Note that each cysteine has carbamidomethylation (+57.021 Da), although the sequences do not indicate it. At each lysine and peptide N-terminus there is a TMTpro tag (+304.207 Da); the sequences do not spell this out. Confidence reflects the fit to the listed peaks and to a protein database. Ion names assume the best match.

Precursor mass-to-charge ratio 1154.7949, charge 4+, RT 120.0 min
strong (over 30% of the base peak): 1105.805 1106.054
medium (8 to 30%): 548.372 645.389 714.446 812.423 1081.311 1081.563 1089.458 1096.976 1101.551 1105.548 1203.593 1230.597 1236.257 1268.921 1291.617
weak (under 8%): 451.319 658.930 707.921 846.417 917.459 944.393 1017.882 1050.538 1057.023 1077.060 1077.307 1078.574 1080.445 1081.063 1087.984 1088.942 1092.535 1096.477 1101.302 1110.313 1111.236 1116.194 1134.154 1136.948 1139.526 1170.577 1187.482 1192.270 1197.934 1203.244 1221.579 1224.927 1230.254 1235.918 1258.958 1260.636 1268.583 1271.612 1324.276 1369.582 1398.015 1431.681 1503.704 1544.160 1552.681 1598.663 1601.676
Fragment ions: 451.319 -> y1+ +K | 548.372 -> y2+ +P | 812.423 -> y4+ +PS(+79.97) | 707.921 -> y7++ +AKV | 1050.538 -> y19+++ | 1224.927 -> y24+++ | 944.393 -> b5+ | 1187.482 -> b8+ +AGD | 1544.160 -> b21++ | 1601.676 -> b22++ +D | 1268.921 -> b25+++ +AKV | 714.446 -> y4-H3PO4+ | 658.930 -> y7-H3PO4++ | 846.417 -> b5-H3PO4+ | 917.459 -> b6-H3PO4+ | 1369.582 -> b10-H3PO4+ | 1598.663 -> b12-H3PO4+ | 1552.681 -> b22-H3PO4++
Candidates, best first:
#1 ELS(+79.97)DDAGDVT(+79.97)NDEEEEAEIKEDAKVPS(+79.97)PK - 0.85
Molecular formula: C162[13C]28H310N37[15N]8O79P3
Monoisotopic mass: 4615.1538 Da
Precursor error: -0.7 ppm
Bonds covered: 8 of 28
Measured neutral mass: 4615.150 Da
Order not shown by the fragments: E1-D5, A6-D8, V9-T10, N11-E21, A23-V25, P26-S27

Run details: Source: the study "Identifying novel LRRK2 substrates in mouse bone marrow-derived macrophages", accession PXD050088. Sample species: Mus musculus. Sample details: material: bone marrow-derived macrophages. The peptides come from proteins digested with trypsin. Spectra from Orbitrap Eclipse, fragmentation method CID.